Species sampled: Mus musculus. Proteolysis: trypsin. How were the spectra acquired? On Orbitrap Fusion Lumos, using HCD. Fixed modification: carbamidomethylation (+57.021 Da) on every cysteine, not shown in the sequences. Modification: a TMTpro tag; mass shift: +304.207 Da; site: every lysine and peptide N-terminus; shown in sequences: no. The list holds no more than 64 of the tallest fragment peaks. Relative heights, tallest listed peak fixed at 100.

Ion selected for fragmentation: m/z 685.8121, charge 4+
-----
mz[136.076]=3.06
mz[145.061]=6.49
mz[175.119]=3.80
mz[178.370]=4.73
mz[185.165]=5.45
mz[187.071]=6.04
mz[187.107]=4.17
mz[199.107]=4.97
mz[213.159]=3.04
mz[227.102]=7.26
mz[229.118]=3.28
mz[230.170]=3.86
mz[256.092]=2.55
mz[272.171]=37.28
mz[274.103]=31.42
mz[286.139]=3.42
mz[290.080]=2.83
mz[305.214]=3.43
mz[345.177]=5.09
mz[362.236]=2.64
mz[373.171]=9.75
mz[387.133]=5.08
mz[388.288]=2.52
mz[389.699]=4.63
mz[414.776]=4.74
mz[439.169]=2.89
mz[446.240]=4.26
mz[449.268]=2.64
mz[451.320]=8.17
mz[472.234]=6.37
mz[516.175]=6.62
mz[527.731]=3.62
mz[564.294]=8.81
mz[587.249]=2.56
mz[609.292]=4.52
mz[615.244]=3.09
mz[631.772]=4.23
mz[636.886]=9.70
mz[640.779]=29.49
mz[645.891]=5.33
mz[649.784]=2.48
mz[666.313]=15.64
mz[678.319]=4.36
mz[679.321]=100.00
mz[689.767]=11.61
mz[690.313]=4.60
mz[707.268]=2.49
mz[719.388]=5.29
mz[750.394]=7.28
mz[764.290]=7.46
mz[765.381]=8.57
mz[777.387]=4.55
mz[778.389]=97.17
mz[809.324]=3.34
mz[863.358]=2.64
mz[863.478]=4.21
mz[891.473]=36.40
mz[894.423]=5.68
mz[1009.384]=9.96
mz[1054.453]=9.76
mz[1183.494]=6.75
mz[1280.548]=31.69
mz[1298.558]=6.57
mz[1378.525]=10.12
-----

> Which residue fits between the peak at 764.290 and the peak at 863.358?
The spacing of 99.068 matches valine (V), whose residue mass is 99.068.

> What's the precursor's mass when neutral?
Neutral mass = 4 × (m/z − 1.00728) = 2739.219 Da.

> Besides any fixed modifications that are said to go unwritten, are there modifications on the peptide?
Yes (phosphorylation on S20).

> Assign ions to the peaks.
y1 175.119; y2 272.171; y3 439.169; y5 707.268; y6 764.290; y7 863.358; y11 1378.525; y11 2+ 689.767; b1 362.236; b2 449.268; b3 564.294; b4 679.321; b5 778.389; b6 891.473; y4-H3PO4 472.234; y5-H3PO4 609.292; y6-H3PO4 666.313; y7-H3PO4 765.381; y8-H3PO4 894.423; y9-H3PO4 1054.453; y9-H3PO4 2+ 527.731; y10-H3PO4 1183.494; y11-H3PO4 1280.548; y11-H3PO4 2+ 640.779; y12-H3PO4 2+ 690.313; a5 750.394; a6 863.478; SG internal 145.061; VL-CO internal 185.165; GE internal 187.071; VS internal 187.107; PE-CO internal 199.107; VL internal 213.159; PE internal 227.102; EV internal 229.118; SGE-H2O internal 256.092; SGE internal 274.103; GEV internal 286.139; EC internal 290.080; VSGE internal 373.171; PEC internal 387.133; PECE internal 516.175; PECEV internal 615.244; tag ion 305.214

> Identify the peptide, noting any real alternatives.
GSDDVLVSGEVPECEVGHMS(+79.97)PR (99%)

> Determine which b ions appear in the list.
b1, b2, b3, b4, b5 and b6.

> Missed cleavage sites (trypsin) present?
None present.

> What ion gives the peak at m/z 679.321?
m/z 679.321 = b4; the first 4 residues (GSDD), charge 1+.

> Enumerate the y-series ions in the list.
y1, y2, y3, y5, y6, y7 and y11.